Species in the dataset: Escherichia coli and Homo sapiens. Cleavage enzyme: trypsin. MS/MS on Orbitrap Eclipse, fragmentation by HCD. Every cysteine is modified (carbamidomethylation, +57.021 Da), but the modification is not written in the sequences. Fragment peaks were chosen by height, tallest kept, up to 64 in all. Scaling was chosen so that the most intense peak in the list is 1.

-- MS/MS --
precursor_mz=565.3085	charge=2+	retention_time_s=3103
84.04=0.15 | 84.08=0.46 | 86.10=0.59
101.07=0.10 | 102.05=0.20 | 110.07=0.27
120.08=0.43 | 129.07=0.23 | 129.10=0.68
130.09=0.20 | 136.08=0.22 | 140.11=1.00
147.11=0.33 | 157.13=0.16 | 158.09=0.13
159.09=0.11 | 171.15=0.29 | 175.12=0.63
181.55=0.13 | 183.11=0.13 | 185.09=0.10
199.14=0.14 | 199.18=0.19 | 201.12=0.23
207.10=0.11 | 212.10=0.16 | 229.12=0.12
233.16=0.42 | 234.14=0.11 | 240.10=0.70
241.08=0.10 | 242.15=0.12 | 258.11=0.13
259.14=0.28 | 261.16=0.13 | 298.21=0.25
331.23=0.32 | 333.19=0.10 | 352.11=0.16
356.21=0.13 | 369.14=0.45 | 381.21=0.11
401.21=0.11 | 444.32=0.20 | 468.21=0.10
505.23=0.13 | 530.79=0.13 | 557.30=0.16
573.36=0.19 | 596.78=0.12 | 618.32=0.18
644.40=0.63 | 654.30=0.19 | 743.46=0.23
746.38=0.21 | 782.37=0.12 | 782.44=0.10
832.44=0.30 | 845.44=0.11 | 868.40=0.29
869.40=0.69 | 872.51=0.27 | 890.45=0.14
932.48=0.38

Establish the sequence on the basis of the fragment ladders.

Precursor at m/z 565.3085 and 2+, hence neutral mass 1128.602 Da.

Series: y; read from: C-terminus; start: water plus a proton (19.018):
y1 147.11: +128.09 = K
y ion 331.23: +184.12 = possibly A + L/I
y ion 444.32: +113.09 = L/I
y ion 573.36: +129.04 = E
y ion 644.40: +71.04 = A
y ion 743.46: +99.06 = V
y ion 872.51: +129.05 = E
What remains between the final y ion and the whole peptide (MH+)? 257.10 = possibly A + W, or C(+57.02) + P, or E + Q

Sequence with mass gaps: (257.10 Da)EVAEL(184.12 Da)K. I and L are not distinguished.

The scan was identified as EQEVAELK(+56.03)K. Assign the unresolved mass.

257.10 Da is EQ, whose residues add up to 257.101.
184.12 Da is K(+56.03), whose residues add up to 184.121.
Total: 1128.603 Da calculated, 1128.602 Da from the precursor.

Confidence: fairly high
Interpreted peaks: 84.04 is imm(E-H2O), 84.08 is imm(K-NH3), 86.10 is imm(L/I), 101.07 is imm(Q), 102.05 is a(1), 129.10 is y(1)-H2O, 130.09 is y(1)-NH3, 147.11 is y(1), 240.10 is b(2)-H2O, 241.08 is b(2)-NH3, 258.11 is b(2), 331.23 is y(2), 369.14 is b(3)-H2O, 444.32 is y(3), 468.21 is b(4)-H2O, 573.36 is y(4), 644.40 is y(5), 743.46 is y(6), 872.51 is y(7)